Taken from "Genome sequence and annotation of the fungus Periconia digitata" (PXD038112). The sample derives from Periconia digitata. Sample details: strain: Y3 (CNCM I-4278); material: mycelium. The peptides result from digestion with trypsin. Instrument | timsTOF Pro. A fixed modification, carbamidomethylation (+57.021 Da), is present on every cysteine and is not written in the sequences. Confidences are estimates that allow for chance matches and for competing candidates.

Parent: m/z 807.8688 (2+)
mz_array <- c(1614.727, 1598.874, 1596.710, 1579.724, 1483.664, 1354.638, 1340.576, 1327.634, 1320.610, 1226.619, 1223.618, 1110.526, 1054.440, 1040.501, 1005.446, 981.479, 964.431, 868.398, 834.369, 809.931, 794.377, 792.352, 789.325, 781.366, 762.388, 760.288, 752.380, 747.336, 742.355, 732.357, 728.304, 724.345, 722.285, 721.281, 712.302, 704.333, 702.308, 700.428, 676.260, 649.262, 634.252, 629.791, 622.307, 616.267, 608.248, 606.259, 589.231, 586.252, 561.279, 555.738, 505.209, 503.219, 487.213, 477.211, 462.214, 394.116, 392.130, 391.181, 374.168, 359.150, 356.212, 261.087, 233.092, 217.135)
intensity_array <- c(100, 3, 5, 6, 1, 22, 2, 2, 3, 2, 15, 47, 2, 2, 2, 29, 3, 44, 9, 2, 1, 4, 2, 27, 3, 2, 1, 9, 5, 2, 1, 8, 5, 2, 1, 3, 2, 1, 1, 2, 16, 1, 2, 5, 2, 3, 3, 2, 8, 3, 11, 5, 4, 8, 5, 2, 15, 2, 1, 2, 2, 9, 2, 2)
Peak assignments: parent (1614.727), y10 (1110.526), y8 (868.398), y9 (981.479), y7 (781.366), y12 (1354.638), b5 (634.252), y11 (1223.618), b3 (392.130), b4 (505.209), b7 (834.369), b6 (747.336), b2 (261.087), y6 (724.345), y5 (561.279), y4 (462.214), y13 2+ (742.355), a5 (606.259), a2 (233.092), b9 (1054.440), y3 (391.181), IEL internal (356.212), y13 (1483.664), EMI internal (374.168)
Candidate: MEMIELSGYVADEK, confident
Modified residues: none; Error: -5.4 ppm; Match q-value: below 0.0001; From protein: Lon protease homolog, mitochondrial (PIM1, A0A9W4UK69); Residues whose order the peaks leave open: D12-K14